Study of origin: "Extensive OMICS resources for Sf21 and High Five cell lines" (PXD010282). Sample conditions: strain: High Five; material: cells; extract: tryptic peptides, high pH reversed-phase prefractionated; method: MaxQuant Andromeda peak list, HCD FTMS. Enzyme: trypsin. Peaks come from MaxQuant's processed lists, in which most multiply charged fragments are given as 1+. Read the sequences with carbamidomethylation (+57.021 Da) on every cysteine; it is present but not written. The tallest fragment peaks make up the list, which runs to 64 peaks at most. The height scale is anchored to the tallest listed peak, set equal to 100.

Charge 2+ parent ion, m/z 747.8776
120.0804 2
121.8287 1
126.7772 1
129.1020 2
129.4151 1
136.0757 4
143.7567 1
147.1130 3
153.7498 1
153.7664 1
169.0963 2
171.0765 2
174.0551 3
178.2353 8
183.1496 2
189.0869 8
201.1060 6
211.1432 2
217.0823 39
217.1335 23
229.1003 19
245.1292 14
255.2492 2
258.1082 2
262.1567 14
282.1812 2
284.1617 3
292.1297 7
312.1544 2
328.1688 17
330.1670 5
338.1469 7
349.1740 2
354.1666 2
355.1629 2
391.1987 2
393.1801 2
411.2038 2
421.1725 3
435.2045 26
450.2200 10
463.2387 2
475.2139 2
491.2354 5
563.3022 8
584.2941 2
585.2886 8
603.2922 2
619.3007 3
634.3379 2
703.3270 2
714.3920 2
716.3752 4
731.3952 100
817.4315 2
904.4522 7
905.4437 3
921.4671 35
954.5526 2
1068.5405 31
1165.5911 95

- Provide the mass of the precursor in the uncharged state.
  Neutral mass: 1493.741 Da; formula: (m/z − 1.00728) × 2.

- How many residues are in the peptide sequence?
  Residues: 13.

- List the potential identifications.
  {"TDLPFW(kyn)PALTSDK": "90%"}

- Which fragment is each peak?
  - y1 +K, 147.1130
- y3 +SD, 349.1740
- y4 +T, 450.2200
- y5 +L, 563.3022
- y6 +A, 634.3379
- y7 +P, 731.3952
- y8 +W(kyn), 921.4671
- y9 +F, 1068.5405
- y10 +P, 1165.5911
- b2 +TD, 217.0823
- b3 +L, 330.1670
- y1-18, 129.1020
- b3-18, 312.1544
- a2, 189.0869
- internal PA, 169.0963
- internal LP-28, 183.1496
- internal LP, 211.1432
- internal PF-28, 217.1335
- internal PF, 245.1292
- internal PAL, 282.1812
- internal PFW(kyn), 435.2045
- internal PALTSD, 585.2886
- internal PFW(kyn)PA, 603.2922
- internal PFW(kyn)PAL, 716.3752
- immonium F, 120.0804

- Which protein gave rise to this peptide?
  Uncharacterized protein CG16817-like (LOC113492686, A0A7E5VCR1, Trichoplusia ni), residues 87 to 99.